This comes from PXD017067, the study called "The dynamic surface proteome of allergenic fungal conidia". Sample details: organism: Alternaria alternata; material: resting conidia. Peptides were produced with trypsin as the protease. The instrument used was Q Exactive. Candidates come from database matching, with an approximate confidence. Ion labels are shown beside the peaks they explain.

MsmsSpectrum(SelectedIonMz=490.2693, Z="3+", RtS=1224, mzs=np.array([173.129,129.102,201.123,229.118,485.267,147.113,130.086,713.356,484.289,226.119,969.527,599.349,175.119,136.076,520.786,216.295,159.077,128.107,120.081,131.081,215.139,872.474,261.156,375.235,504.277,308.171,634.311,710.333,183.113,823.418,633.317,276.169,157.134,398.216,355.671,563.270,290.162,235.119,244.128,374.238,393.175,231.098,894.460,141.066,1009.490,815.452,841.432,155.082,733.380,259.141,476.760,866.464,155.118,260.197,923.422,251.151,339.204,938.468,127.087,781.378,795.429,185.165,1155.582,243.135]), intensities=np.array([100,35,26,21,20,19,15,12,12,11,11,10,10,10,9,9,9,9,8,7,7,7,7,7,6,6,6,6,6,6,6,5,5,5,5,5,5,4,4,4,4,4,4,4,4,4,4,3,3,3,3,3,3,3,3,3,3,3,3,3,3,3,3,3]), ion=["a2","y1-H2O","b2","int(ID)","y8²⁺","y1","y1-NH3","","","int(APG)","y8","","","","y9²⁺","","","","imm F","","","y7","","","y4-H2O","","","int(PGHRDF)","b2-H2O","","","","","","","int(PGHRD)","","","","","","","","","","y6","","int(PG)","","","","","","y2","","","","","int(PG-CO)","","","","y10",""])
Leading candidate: TVIDAPGHRDFIK
Confidence in the match: secure, 99%
Elemental formula: C66H105N19O19
Calculated mass: 1467.7834 Da
Matched intensity: 58%
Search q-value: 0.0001
Observed mass: 1467.786 Da
Order not shown by the fragments: T1-V2, H8-F11